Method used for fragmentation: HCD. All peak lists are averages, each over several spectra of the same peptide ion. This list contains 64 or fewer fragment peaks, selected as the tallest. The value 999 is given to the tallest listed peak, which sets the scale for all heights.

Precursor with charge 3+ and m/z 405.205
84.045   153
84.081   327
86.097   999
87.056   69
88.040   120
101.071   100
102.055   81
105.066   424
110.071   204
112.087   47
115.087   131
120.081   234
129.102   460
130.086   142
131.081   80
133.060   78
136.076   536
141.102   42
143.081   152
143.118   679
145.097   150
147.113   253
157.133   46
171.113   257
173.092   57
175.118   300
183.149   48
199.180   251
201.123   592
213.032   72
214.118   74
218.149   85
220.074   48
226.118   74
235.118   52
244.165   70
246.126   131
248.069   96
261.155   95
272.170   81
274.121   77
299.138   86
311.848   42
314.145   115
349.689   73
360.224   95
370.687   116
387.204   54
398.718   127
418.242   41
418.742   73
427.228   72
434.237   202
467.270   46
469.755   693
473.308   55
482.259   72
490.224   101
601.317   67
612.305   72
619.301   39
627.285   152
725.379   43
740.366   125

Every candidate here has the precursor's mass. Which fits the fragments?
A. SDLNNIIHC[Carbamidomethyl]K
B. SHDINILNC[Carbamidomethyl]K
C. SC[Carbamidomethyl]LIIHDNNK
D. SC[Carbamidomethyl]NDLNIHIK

C fits best.

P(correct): 99%
Peak assignments:
| m/z | ion |
|---|---|
| 86.097 | immonium L/I |
| 129.102 | y1-18 |
| 84.081 | immonium K-17 |
| 147.113 | y1 |
| 110.071 | immonium H |
| 627.285 | y5 |
| 130.086 | y1-17 |
| 740.366 | y6 |
| 88.040 | immonium D |
| 370.687 | y6(2+) |
| 314.145 | y5(2+) |
| 490.224 | y4 |
| 248.069 | b2 |
| 261.155 | y2 |
| 131.081 | y2(2+) |
| 427.228 | y7(2+) |
| 87.056 | immonium N |
| 387.204 | int. C[Carbamidomethyl]LI |
| 220.074 | a2 |